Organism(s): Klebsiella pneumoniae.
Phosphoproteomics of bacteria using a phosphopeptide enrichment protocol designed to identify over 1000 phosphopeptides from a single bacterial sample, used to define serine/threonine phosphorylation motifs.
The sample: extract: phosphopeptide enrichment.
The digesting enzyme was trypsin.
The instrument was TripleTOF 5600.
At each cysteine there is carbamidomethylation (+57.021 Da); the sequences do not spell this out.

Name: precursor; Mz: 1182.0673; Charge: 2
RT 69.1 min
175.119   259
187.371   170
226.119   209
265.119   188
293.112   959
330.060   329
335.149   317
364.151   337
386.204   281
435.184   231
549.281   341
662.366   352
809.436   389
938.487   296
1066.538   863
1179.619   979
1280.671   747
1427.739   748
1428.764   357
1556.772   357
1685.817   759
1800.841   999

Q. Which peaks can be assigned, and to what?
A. 175.119: y(1) +R, 335.149: y(2) +C, 549.281: y(4) +TI, 662.366: y(5) +L, 809.436: y(6) +F, 938.487: y(7) +E, 1066.538: y(8) +Q, 1179.619: y(9) +L, 1280.671: y(10) +T, 1427.739: y(11) +F, 1556.772: y(12) +E, 1685.817: y(13) +E, 1800.841: y(14) +D, 293.112: b(2) +YE, 364.151: b(3) +A, 435.184: b(4) +A, 265.119: a(2), 386.204: int. AAKD

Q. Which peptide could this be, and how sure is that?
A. YEAAKDEEFTLQEFLTICR
Probability: 99%